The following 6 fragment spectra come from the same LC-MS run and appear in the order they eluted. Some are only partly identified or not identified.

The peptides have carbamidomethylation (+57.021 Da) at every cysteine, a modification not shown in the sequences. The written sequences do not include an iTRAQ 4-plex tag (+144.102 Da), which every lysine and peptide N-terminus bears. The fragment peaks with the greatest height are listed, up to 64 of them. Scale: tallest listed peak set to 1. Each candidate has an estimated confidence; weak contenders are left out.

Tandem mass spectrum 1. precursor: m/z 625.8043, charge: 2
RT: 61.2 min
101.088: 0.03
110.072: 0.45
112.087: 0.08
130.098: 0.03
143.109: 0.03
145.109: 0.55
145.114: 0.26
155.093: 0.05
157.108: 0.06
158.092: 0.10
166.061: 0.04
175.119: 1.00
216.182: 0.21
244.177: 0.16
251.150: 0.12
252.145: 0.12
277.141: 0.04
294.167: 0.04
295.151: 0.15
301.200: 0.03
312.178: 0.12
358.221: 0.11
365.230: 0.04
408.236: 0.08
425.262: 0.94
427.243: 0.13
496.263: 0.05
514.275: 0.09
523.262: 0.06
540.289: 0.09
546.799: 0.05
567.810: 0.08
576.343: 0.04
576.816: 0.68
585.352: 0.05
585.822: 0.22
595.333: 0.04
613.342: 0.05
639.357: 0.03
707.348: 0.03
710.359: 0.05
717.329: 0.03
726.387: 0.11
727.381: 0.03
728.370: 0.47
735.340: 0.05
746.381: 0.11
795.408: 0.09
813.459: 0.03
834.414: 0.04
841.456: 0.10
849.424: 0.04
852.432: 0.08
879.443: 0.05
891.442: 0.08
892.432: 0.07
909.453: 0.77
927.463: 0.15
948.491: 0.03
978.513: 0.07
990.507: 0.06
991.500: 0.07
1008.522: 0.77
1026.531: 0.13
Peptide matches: {"VGGS[Phospho]SVDLHR": "almost certain, 98%"}
Peak labels:
101.088: 0.03 (n/a)
110.072: 0.45 (imm H)
112.087: 0.08 (imm R-NH3)
130.098: 0.03 (n/a)
143.109: 0.03 (n/a)
145.109: 0.55 (whole tag)
145.114: 0.26 (n/a)
155.093: 0.05 (n/a)
157.108: 0.06 (y1-H2O)
158.092: 0.10 (y1-NH3)
166.061: 0.04 (n/a)
175.119: 1.00 (y1)
216.182: 0.21 (a1)
244.177: 0.16 (b1)
251.150: 0.12 (internal LH)
252.145: 0.12 (n/a)
277.141: 0.04 (n/a)
294.167: 0.04 (y2-H2O)
295.151: 0.15 (y2-NH3)
301.200: 0.03 (b2)
312.178: 0.12 (y2)
358.221: 0.11 (b3)
365.230: 0.04 (n/a)
408.236: 0.08 (y3-NH3)
425.262: 0.94 (y3)
427.243: 0.13 (b4-H3PO4)
496.263: 0.05 (n/a)
514.275: 0.09 (b5-H3PO4)
523.262: 0.06 (y4-NH3)
540.289: 0.09 (y4)
546.799: 0.05 (n/a)
567.810: 0.08 (n/a)
576.343: 0.04 (n/a)
576.816: 0.68 (prec-H3PO4 2+)
585.352: 0.05 (n/a)
585.822: 0.22 (n/a)
595.333: 0.04 (n/a)
613.342: 0.05 (b6-H3PO4)
639.357: 0.03 (y5)
707.348: 0.03 (n/a)
710.359: 0.05 (n/a)
717.329: 0.03 (n/a)
726.387: 0.11 (y6)
727.381: 0.03 (n/a)
728.370: 0.47 (b7-H3PO4)
735.340: 0.05 (n/a)
746.381: 0.11 (n/a)
795.408: 0.09 (y7-H3PO4)
813.459: 0.03 (n/a)
834.414: 0.04 (n/a)
841.456: 0.10 (b8-H3PO4)
849.424: 0.04 (n/a)
852.432: 0.08 (y8-H3PO4)
879.443: 0.05 (n/a)
891.442: 0.08 (n/a)
892.432: 0.07 (n/a)
909.453: 0.77 (y9-H3PO4)
927.463: 0.15 (n/a)
948.491: 0.03 (n/a)
978.513: 0.07 (b9-H3PO4)
990.507: 0.06 (n/a)
991.500: 0.07 (n/a)
1008.522: 0.77 (n/a)
1026.531: 0.13 (n/a)

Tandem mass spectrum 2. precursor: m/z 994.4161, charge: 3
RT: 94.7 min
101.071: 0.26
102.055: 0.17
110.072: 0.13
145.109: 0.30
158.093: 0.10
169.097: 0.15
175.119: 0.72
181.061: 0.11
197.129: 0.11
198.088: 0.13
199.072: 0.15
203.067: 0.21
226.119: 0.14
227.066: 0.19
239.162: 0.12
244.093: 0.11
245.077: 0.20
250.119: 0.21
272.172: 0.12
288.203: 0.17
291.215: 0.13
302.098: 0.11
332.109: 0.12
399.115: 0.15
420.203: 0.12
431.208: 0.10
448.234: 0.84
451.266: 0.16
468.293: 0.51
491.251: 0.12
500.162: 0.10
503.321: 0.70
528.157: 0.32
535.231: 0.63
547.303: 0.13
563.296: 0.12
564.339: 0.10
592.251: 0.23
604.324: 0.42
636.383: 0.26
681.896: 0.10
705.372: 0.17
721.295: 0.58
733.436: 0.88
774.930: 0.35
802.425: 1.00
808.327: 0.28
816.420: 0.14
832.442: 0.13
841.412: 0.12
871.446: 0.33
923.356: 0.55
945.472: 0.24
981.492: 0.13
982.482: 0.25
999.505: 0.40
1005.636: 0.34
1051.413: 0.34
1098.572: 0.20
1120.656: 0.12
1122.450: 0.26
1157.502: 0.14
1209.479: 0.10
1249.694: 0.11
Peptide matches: {"MGSDGESDQASGTSSDEVQS[Phospho]PTGVCLR": "almost certain, 99%"}
Species: Mus musculus
Peak labels:
101.071: 0.26 (imm Q)
102.055: 0.17 (imm E)
110.072: 0.13 (n/a)
145.109: 0.30 (whole tag)
158.093: 0.10 (y1-NH3)
169.097: 0.15 (n/a)
175.119: 0.72 (y1)
181.061: 0.11 (n/a)
197.129: 0.11 (n/a)
198.088: 0.13 (n/a)
199.072: 0.15 (n/a)
203.067: 0.21 (internal SD)
226.119: 0.14 (n/a)
227.066: 0.19 (internal DE-H2O)
239.162: 0.12 (n/a)
244.093: 0.11 (internal DQ)
245.077: 0.20 (internal DE)
250.119: 0.21 (n/a)
272.172: 0.12 (n/a)
288.203: 0.17 (y2)
291.215: 0.13 (n/a)
302.098: 0.11 (internal DGE)
332.109: 0.12 (internal ESD)
399.115: 0.15 (n/a)
420.203: 0.12 (b3)
431.208: 0.10 (y3-NH3)
448.234: 0.84 (y3)
451.266: 0.16 (n/a)
468.293: 0.51 (n/a)
491.251: 0.12 (n/a)
500.162: 0.10 (n/a)
503.321: 0.70 (n/a)
528.157: 0.32 (n/a)
535.231: 0.63 (b4)
547.303: 0.13 (y4)
563.296: 0.12 (n/a)
564.339: 0.10 (n/a)
592.251: 0.23 (b5)
604.324: 0.42 (y5)
636.383: 0.26 (n/a)
681.896: 0.10 (n/a)
705.372: 0.17 (y6)
721.295: 0.58 (b6)
733.436: 0.88 (n/a)
774.930: 0.35 (n/a)
802.425: 1.00 (y7)
808.327: 0.28 (b7)
816.420: 0.14 (n/a)
832.442: 0.13 (n/a)
841.412: 0.12 (n/a)
871.446: 0.33 (y8-H3PO4)
923.356: 0.55 (b8)
945.472: 0.24 (n/a)
981.492: 0.13 (n/a)
982.482: 0.25 (n/a)
999.505: 0.40 (y9-H3PO4)
1005.636: 0.34 (n/a)
1051.413: 0.34 (b9)
1098.572: 0.20 (y10-H3PO4)
1120.656: 0.12 (n/a)
1122.450: 0.26 (b10)
1157.502: 0.14 (n/a)
1209.479: 0.10 (b11)
1249.694: 0.11 (n/a)

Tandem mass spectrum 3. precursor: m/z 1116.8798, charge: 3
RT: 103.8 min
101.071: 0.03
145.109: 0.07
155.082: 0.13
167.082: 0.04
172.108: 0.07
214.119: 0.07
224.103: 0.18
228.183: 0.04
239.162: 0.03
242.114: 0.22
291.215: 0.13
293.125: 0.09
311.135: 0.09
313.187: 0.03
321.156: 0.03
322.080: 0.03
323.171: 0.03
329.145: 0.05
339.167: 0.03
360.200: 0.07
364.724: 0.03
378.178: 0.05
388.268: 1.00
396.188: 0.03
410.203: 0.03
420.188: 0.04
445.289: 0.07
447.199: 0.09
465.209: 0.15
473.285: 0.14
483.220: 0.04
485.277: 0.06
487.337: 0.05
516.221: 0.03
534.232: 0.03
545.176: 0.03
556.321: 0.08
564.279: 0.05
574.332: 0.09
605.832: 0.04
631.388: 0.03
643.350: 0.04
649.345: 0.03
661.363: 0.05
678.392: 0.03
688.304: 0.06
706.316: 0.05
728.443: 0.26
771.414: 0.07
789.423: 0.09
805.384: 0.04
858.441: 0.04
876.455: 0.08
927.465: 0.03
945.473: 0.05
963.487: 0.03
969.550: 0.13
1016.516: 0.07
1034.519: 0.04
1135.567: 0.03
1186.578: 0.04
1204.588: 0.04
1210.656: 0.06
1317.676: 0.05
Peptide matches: {"TNLTSQSSATSLPGSPGS[Phospho]PGSPGSPGSPGSVPK": "less likely, 30%", "TNLTSQSSATSLPGS[Phospho]PGSPGSPGSPGSPGSVPK": "less likely, 25%", "TNLTSQSSATS[Phospho]LPGSPGSPGSPGSPGSPGSVPK": "less likely, 25%", "TNLTSQSSATSLPGSPGSPGS[Phospho]PGSPGSPGSVPK": "less likely, 15%"}
Species: Mus musculus
Peak labels for the leading candidate:
101.071: 0.03 (imm Q)
145.109: 0.07 (whole tag)
155.082: 0.13 (internal PG)
167.082: 0.04 (n/a)
172.108: 0.07 (n/a)
214.119: 0.07 (n/a)
224.103: 0.18 (internal PGS-H2O)
228.183: 0.04 (n/a)
239.162: 0.03 (n/a)
242.114: 0.22 (internal PGS)
291.215: 0.13 (y1)
293.125: 0.09 (n/a)
311.135: 0.09 (n/a)
313.187: 0.03 (n/a)
321.156: 0.03 (n/a)
322.080: 0.03 (internal PGS[Phospho])
323.171: 0.03 (n/a)
329.145: 0.05 (internal SPGS)
339.167: 0.03 (internal PGSP)
360.200: 0.07 (b2)
364.724: 0.03 (y6 2+)
378.178: 0.05 (n/a)
388.268: 1.00 (y2)
396.188: 0.03 (internal PGSPG)
410.203: 0.03 (n/a)
420.188: 0.04 (n/a)
445.289: 0.07 (a3)
447.199: 0.09 (n/a)
465.209: 0.15 (n/a)
473.285: 0.14 (b3)
483.220: 0.04 (internal PGSPGS)
485.277: 0.06 (y9 2+)
487.337: 0.05 (y3)
516.221: 0.03 (n/a)
534.232: 0.03 (n/a)
545.176: 0.03 (n/a)
556.321: 0.08 (b4-H2O)
564.279: 0.05 (n/a)
574.332: 0.09 (b4)
605.832: 0.04 (y12 2+)
631.388: 0.03 (y5)
643.350: 0.04 (b5-H2O)
649.345: 0.03 (y13 2+)
661.363: 0.05 (b5)
678.392: 0.03 (n/a)
688.304: 0.06 (n/a)
706.316: 0.05 (n/a)
728.443: 0.26 (y6)
771.414: 0.07 (b6-H2O)
789.423: 0.09 (b6)
805.384: 0.04 (n/a)
858.441: 0.04 (b7-H2O)
876.455: 0.08 (b7)
927.465: 0.03 (n/a)
945.473: 0.05 (b8-H2O)
963.487: 0.03 (b8)
969.550: 0.13 (y9)
1016.516: 0.07 (b9-H2O)
1034.519: 0.04 (b9)
1135.567: 0.03 (b10)
1186.578: 0.04 (n/a)
1204.588: 0.04 (b11-H2O)
1210.656: 0.06 (y12)
1317.676: 0.05 (b12-H2O)

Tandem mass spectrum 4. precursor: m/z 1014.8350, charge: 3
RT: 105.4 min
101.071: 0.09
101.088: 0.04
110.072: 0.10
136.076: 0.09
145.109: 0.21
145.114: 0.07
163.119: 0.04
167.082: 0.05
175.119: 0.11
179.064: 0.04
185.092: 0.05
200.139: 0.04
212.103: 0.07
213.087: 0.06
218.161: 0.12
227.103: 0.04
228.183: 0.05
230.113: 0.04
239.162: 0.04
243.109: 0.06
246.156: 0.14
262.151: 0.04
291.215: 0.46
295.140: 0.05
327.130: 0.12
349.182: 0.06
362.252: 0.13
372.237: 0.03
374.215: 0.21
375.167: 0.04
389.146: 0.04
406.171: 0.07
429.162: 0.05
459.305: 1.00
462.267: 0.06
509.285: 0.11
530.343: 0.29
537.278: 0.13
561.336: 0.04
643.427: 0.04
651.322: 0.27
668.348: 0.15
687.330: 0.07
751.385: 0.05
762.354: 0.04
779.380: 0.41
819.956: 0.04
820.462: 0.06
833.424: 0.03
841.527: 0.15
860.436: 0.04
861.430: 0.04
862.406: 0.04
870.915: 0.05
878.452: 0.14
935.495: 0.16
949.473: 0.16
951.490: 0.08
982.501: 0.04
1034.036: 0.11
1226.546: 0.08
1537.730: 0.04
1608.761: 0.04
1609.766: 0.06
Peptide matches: {"TQYNQVPSEDFERAPQS[Phospho]PTLAPAK": "highly likely, 95%"}
Species: Mus musculus
Peak labels:
101.071: 0.09 (imm Q)
101.088: 0.04 (n/a)
110.072: 0.10 (n/a)
136.076: 0.09 (imm Y)
145.109: 0.21 (whole tag)
145.114: 0.07 (n/a)
163.119: 0.04 (n/a)
167.082: 0.05 (internal PS-H2O)
175.119: 0.11 (n/a)
179.064: 0.04 (n/a)
185.092: 0.05 (internal PS)
200.139: 0.04 (n/a)
212.103: 0.07 (n/a)
213.087: 0.06 (n/a)
218.161: 0.12 (a1)
227.103: 0.04 (n/a)
228.183: 0.05 (n/a)
230.113: 0.04 (n/a)
239.162: 0.04 (n/a)
243.109: 0.06 (internal NQ)
246.156: 0.14 (b1)
262.151: 0.04 (n/a)
291.215: 0.46 (y1)
295.140: 0.05 (n/a)
327.130: 0.12 (n/a)
349.182: 0.06 (n/a)
362.252: 0.13 (y2)
372.237: 0.03 (n/a)
374.215: 0.21 (b2)
375.167: 0.04 (n/a)
389.146: 0.04 (n/a)
406.171: 0.07 (internal QYN)
429.162: 0.05 (internal PSED)
459.305: 1.00 (y3)
462.267: 0.06 (n/a)
509.285: 0.11 (a3)
530.343: 0.29 (y4)
537.278: 0.13 (b3)
561.336: 0.04 (n/a)
643.427: 0.04 (y5)
651.322: 0.27 (b4)
668.348: 0.15 (n/a)
687.330: 0.07 (n/a)
751.385: 0.05 (a5)
762.354: 0.04 (b5-NH3)
779.380: 0.41 (b5)
819.956: 0.04 (y14-H3PO4 2+)
820.462: 0.06 (y14-H3PO4 2+ isotope)
833.424: 0.03 (n/a)
841.527: 0.15 (y7)
860.436: 0.04 (b6-H2O)
861.430: 0.04 (b6-NH3)
862.406: 0.04 (n/a)
870.915: 0.05 (n/a)
878.452: 0.14 (b6)
935.495: 0.16 (n/a)
949.473: 0.16 (n/a)
951.490: 0.08 (n/a)
982.501: 0.04 (n/a)
1034.036: 0.11 (y18-H3PO4 2+)
1226.546: 0.08 (n/a)
1537.730: 0.04 (n/a)
1608.761: 0.04 (n/a)
1609.766: 0.06 (n/a)

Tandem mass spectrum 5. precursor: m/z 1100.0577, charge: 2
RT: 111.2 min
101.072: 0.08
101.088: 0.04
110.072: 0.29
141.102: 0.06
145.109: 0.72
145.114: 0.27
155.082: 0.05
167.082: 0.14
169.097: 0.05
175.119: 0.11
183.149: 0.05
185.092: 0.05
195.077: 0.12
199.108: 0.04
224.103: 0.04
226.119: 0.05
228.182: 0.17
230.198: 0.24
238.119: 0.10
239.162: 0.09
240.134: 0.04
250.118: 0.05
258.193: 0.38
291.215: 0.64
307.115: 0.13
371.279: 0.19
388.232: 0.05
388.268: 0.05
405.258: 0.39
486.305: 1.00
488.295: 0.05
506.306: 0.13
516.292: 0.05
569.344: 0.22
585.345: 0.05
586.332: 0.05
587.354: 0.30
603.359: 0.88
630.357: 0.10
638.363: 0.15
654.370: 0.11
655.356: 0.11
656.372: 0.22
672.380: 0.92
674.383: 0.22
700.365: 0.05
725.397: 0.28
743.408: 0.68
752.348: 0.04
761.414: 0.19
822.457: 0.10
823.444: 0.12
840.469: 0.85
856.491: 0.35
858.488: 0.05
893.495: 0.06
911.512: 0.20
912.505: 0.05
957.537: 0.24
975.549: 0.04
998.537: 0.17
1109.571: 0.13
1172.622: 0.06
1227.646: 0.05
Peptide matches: {"ILDTSSLTQSAPAS[Phospho]PTNK": "almost certain, 99%"}
Species: Mus musculus
Peak labels:
101.072: 0.08 (imm Q)
101.088: 0.04 (n/a)
110.072: 0.29 (n/a)
141.102: 0.06 (internal AP-CO)
145.109: 0.72 (whole tag)
145.114: 0.27 (n/a)
155.082: 0.05 (n/a)
167.082: 0.14 (n/a)
169.097: 0.05 (internal AP)
175.119: 0.11 (n/a)
183.149: 0.05 (n/a)
185.092: 0.05 (n/a)
195.077: 0.12 (n/a)
199.108: 0.04 (internal PT)
224.103: 0.04 (n/a)
226.119: 0.05 (n/a)
228.182: 0.17 (n/a)
230.198: 0.24 (a1)
238.119: 0.10 (n/a)
239.162: 0.09 (n/a)
240.134: 0.04 (internal APA)
250.118: 0.05 (n/a)
258.193: 0.38 (b1)
291.215: 0.64 (y1)
307.115: 0.13 (n/a)
371.279: 0.19 (b2)
388.232: 0.05 (y2-NH3)
388.268: 0.05 (n/a)
405.258: 0.39 (y2)
486.305: 1.00 (b3)
488.295: 0.05 (y3-H2O)
506.306: 0.13 (y3)
516.292: 0.05 (n/a)
569.344: 0.22 (b4-H2O)
585.345: 0.05 (y4-H2O)
586.332: 0.05 (y4-NH3)
587.354: 0.30 (b4)
603.359: 0.88 (y4)
630.357: 0.10 (n/a)
638.363: 0.15 (n/a)
654.370: 0.11 (n/a)
655.356: 0.11 (n/a)
656.372: 0.22 (b5-H2O)
672.380: 0.92 (y5-H3PO4)
674.383: 0.22 (b5)
700.365: 0.05 (n/a)
725.397: 0.28 (n/a)
743.408: 0.68 (b6-H2O)
752.348: 0.04 (y5-H2O)
761.414: 0.19 (b6)
822.457: 0.10 (n/a)
823.444: 0.12 (n/a)
840.469: 0.85 (y7-H3PO4)
856.491: 0.35 (b7-H2O)
858.488: 0.05 (n/a)
893.495: 0.06 (n/a)
911.512: 0.20 (y8-H3PO4)
912.505: 0.05 (n/a)
957.537: 0.24 (b8-H2O)
975.549: 0.04 (b8)
998.537: 0.17 (y9-H3PO4)
1109.571: 0.13 (n/a)
1172.622: 0.06 (b10-H2O)
1227.646: 0.05 (y11-H3PO4)

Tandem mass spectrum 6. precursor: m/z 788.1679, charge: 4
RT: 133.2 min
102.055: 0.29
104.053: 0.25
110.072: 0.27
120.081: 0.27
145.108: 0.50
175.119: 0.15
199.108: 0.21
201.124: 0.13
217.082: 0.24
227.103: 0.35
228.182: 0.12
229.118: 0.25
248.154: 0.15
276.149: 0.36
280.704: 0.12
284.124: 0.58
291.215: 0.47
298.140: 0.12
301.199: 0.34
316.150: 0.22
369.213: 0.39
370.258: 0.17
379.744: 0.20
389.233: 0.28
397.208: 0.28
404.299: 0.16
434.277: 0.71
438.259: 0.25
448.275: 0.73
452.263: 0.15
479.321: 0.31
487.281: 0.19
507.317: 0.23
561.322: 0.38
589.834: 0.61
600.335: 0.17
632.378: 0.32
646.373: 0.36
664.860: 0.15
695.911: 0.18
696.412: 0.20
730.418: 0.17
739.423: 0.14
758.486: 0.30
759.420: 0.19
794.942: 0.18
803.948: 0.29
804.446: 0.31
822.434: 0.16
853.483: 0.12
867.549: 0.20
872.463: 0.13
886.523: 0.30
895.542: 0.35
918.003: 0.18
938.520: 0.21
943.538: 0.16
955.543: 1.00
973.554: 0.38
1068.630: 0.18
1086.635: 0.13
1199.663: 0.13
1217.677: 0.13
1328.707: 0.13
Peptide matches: {"MLPKHPEGIVSEVEMLSS[Phospho]QERIK": "highly likely, 90%", "MLPKHPEGIVSEVEMLS[Phospho]SQERIK": "less likely, 5%"}
Species: Mus musculus
Peak labels for the leading candidate:
102.055: 0.29 (imm E)
104.053: 0.25 (imm M)
110.072: 0.27 (imm H)
120.081: 0.27 (n/a)
145.108: 0.50 (whole tag)
175.119: 0.15 (n/a)
199.108: 0.21 (internal PE-CO)
201.124: 0.13 (internal LS)
217.082: 0.24 (internal SE)
227.103: 0.35 (internal PE)
228.182: 0.12 (n/a)
229.118: 0.25 (internal EV)
248.154: 0.15 (a1)
276.149: 0.36 (b1)
280.704: 0.12 (y3 2+)
284.124: 0.58 (internal PEG)
291.215: 0.47 (y1)
298.140: 0.12 (internal VSE-H2O)
301.199: 0.34 (n/a)
316.150: 0.22 (internal VSE)
369.213: 0.39 (n/a)
370.258: 0.17 (internal PK)
379.744: 0.20 (b4 2+)
389.233: 0.28 (b2)
397.208: 0.28 (internal PEGI)
404.299: 0.16 (y2)
434.277: 0.71 (n/a)
438.259: 0.25 (n/a)
448.275: 0.73 (b5 2+)
452.263: 0.15 (n/a)
479.321: 0.31 (n/a)
487.281: 0.19 (y7-H3PO4 2+)
507.317: 0.23 (internal PKH)
561.322: 0.38 (b7 2+)
589.834: 0.61 (b8 2+)
600.335: 0.17 (n/a)
632.378: 0.32 (n/a)
646.373: 0.36 (b9 2+)
664.860: 0.15 (n/a)
695.911: 0.18 (b10 2+)
696.412: 0.20 (b10 2+ isotope)
730.418: 0.17 (b11-H2O 2+)
739.423: 0.14 (b11 2+)
758.486: 0.30 (b4)
759.420: 0.19 (n/a)
794.942: 0.18 (b12-H2O 2+)
803.948: 0.29 (b12 2+)
804.446: 0.31 (b12 2+ isotope)
822.434: 0.16 (n/a)
853.483: 0.12 (b13 2+)
867.549: 0.20 (a5)
872.463: 0.13 (n/a)
886.523: 0.30 (y6-H3PO4)
895.542: 0.35 (b5)
918.003: 0.18 (b14 2+)
938.520: 0.21 (n/a)
943.538: 0.16 (n/a)
955.543: 1.00 (n/a)
973.554: 0.38 (y7-H3PO4)
1068.630: 0.18 (n/a)
1086.635: 0.13 (y8-H3PO4)
1199.663: 0.13 (n/a)
1217.677: 0.13 (y9-H3PO4)
1328.707: 0.13 (n/a)

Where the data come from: Taxonomy: Mus musculus. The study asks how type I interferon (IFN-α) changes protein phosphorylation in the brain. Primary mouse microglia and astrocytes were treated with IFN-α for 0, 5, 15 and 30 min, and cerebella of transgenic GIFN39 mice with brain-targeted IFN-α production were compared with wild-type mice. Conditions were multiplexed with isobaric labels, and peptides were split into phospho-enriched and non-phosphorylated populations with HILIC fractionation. Sample details: material: primary astrocytes; extract: singly phosphorylated peptides; fraction: 2. Protein digestion was performed with trypsin. The data come from Q Exactive.